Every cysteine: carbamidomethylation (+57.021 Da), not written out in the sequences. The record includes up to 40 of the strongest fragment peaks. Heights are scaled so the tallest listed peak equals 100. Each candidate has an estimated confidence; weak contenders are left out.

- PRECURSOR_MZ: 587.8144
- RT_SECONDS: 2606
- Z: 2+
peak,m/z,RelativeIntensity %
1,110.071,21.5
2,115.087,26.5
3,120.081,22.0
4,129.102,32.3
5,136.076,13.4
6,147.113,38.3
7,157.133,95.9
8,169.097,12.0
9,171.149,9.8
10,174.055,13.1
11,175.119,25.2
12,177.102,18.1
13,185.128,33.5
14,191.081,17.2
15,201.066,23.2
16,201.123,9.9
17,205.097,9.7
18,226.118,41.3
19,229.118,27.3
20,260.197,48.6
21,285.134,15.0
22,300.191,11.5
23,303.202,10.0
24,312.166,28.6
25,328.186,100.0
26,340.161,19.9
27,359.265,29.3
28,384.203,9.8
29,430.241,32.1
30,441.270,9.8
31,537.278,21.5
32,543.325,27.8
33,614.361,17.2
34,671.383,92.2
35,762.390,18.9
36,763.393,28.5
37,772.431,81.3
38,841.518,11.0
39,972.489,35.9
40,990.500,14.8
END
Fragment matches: y_1+ = 175.119, y_4+ = 430.241, y_5+ = 543.325, y_6+ = 614.361, y_7+ = 671.383, y_8+ = 772.431, y_9+ = 990.500, b_2+ = 185.128, y_3-NH3+ = 312.166, y_9-H2O+ = 972.489, a_2+ = 157.133
Rank 1: ALW(+31.99)TGALTPGR, probability 90%
Formula: C52H83N15O16
Share of listed intensity explained: 42%
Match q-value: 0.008
Order not fixed by the main ion series: A1-L2, T8-G10

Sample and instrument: Digested with trypsin. For these measurements the instrument was Q Exactive HF-X.